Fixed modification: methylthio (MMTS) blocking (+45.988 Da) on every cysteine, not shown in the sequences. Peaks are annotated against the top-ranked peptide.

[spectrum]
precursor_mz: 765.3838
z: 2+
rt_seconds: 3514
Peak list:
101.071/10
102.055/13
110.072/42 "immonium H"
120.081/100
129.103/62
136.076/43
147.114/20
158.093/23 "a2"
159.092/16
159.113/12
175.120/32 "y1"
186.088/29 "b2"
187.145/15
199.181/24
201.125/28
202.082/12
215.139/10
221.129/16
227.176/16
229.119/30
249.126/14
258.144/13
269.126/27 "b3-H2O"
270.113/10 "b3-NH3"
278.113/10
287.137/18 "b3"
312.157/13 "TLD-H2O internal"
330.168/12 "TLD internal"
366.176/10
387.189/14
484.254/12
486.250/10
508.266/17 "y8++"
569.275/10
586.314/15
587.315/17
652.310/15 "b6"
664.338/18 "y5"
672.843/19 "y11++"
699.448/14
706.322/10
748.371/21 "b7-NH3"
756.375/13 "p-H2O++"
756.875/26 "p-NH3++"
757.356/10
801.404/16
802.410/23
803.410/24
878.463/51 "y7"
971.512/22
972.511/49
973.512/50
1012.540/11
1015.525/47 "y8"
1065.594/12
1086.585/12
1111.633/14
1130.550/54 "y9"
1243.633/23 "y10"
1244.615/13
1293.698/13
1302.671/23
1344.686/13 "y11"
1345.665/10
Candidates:
#1 NATLDHITNMIMR	high, 99%
Mods: none
Elemental formula: C63H108N20O20S2
Calculated mass: 1528.7490 Da
Share of listed intensity explained: 37%
Bond coverage: 7 of 12
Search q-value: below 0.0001
Protein match: Small ribosomal subunit protein uS7m (RSM7, P47150)
Species: Saccharomyces cerevisiae
Residues the ladder does not order: N1-A2, I7-T8, N9-M12

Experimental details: This one is from Saccharomyces cerevisiae. The protease used was trypsin.